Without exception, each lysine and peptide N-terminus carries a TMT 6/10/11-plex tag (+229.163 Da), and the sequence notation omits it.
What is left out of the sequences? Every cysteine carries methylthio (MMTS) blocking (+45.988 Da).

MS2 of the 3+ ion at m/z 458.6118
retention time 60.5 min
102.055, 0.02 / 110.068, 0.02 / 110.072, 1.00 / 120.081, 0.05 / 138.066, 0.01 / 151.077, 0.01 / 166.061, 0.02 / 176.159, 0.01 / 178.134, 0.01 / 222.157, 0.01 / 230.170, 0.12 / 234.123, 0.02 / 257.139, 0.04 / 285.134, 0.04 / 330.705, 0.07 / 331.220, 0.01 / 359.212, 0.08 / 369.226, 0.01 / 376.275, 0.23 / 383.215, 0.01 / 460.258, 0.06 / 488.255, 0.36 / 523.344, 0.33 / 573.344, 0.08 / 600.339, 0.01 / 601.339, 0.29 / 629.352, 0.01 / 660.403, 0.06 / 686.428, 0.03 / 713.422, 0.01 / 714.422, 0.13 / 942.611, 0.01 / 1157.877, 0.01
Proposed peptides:
1. EELLHFK 0.95
2. EEIIHFK 0.05
Mass alone cannot separate the I and L versions.
PTMs: only the fixed ones
Precursor error: +1.1 ppm
Matched intensity: 94%
Backbone bonds with an ion: 6 of 6
Measured neutral mass: 1372.814 Da
Order taken from the database: none
Labelled peaks for the first candidate:
- 102.055: imm E
- 110.072: imm H
- 120.081: imm F
- 230.170: intact tag
- 257.139: HF-CO internal
- 285.134: HF internal
- 330.705: y3++
- 331.220: a1
- 359.212: b1
- 376.275: y1
- 460.258: a2
- 488.255: b2
- 523.344: y2
- 573.344: a3
- 601.339: b3
- 660.403: y3
- 686.428: a4
- 714.422: b4

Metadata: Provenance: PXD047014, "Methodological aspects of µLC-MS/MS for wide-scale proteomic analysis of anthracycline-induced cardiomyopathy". Sampled organism(s): Oryctolagus cuniculus. The sample: strain: New Zealand White; material: left ventricular myocardium; tmt channels: daunorubicin-treated and saline control, 3 animals each. The digesting enzyme was trypsin. Instrument used: Q Exactive. Fragmentation used: HCD.